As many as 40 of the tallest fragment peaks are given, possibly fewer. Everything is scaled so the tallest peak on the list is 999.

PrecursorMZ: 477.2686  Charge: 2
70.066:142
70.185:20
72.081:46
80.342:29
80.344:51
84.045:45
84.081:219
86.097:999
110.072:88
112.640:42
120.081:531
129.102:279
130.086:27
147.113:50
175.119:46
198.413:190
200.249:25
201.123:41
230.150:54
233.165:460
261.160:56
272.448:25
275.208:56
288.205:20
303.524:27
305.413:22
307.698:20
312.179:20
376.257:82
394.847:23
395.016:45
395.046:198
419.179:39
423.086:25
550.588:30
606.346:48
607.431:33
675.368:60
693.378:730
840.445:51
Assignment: LFSTETKK (confidence 0.99)
Molecular formula: C43H72N10O14; Calculated monoisotopic mass: 952.5229 Da; Precursor mass error: -0.3 ppm; Intensity explained: 76%; Cleavages seen: 6 of 7; Protein match: Large ribosomal subunit protein eL6 (G4VTG3); Protein's organism: Schistosoma mansoni; Measured neutral mass: 952.523 Da; Residues whose order the peaks leave open: T4-E5
Ions assigned: 84.045 -> immonium E-H2O, 84.081 -> immonium K-NH3, 86.097 -> immonium L/I, 120.081 -> immonium F, 129.102 -> y1-H2O, 130.086 -> y1-NH3, 147.113 -> y1, 230.150 -> int(TK), 233.165 -> a2, 261.160 -> b2, 275.208 -> y2, 376.257 -> y3, 419.179 -> int(STET), 606.346 -> y5, 675.368 -> y6-H2O, 693.378 -> y6, 840.445 -> y7

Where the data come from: Taxonomy: Schistosoma mansoni. Peptides were produced with trypsin as the protease.